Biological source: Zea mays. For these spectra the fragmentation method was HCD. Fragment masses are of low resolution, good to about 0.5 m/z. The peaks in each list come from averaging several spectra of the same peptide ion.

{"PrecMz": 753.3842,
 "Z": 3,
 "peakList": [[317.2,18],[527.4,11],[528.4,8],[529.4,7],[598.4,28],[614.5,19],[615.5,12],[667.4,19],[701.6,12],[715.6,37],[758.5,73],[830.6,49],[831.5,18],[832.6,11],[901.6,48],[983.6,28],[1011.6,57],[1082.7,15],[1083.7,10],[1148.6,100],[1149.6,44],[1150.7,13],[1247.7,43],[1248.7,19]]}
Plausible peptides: {"ARLDAAC(cam)PGVVSC(cam)ADTLALAAR": "90%"}
Cleavages seen: 10 of 21
Residues the ladder does not order: A1-A5, P8-V10, S12-C13, L17-L19, A20-R22
Peak labels: 317.2 -> y3; 527.4 -> b5; 598.4 -> b6; 614.5 -> y6; 715.6 -> y7; 758.5 -> b7; 830.6 -> y8; 831.5 -> y8 13C; 901.6 -> y9; 983.6 -> a10; 1011.6 -> b10; 1082.7 -> a11; 1148.6 -> y11; 1149.6 -> y11 13C; 1247.7 -> y12; 1248.7 -> y12 13C